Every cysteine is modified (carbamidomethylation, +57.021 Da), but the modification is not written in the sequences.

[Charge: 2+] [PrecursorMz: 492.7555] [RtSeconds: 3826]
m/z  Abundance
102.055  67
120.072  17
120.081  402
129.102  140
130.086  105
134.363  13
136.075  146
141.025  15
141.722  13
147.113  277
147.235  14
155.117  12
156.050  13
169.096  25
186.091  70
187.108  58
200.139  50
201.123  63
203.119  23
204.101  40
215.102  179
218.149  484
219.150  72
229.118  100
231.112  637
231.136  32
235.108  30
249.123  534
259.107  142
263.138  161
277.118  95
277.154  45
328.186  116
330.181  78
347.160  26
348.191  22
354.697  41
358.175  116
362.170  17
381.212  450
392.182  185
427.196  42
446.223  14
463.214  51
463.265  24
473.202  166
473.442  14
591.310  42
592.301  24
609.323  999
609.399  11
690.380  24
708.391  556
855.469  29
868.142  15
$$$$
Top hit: EFVDLYAK - confident, 99%
Theoretical neutral mass: 983.4964 Da
Error: +0.0 ppm
Share of listed intensity explained: 80%
Cleavages seen: 5 of 7
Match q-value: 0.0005
Precursor neutral mass: 983.496 Da
Stretches of unproven order: E1-F2, D4-L5
Peak identities: a1 at 102.055; immonium F at 120.081; y1-H2O at 129.102; y1-NH3 at 130.086; immonium Y at 136.075; y1 at 147.113; int(VD-CO) at 187.108; y2-H2O at 200.139; y2-NH3 at 201.123; int(VD) at 215.102; y2 at 218.149; int(DL) at 229.118; int(YA) at 235.108; a2 at 249.123; b2-H2O at 259.107; b2 at 277.118; int(LY) at 277.154; int(VDL) at 328.186; a3 at 348.191; y6^2+ at 354.697; b3-H2O at 358.175; int(FVD) at 362.170; y3 at 381.212; int(DLY) at 392.182; int(DLYA) at 463.214; b4-H2O at 473.202; y5-H2O at 591.310; y5-NH3 at 592.301; y5 at 609.323; y6-H2O at 690.380; y6 at 708.391

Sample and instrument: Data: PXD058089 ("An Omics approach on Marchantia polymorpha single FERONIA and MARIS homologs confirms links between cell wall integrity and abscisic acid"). Species sampled: Marchantia polymorpha. Sample details: run type: fraction series; material: thallus with rhizoids; pooled conditions: Tak-1, Tak-2, Mpfer-1, Mpmri-1; extract: strong cation exchange fractionation; fraction: SCX fraction 5. Enzymatic digestion was performed using trypsin. Recorded with HCD fragmentation (instrument: Q Exactive Plus).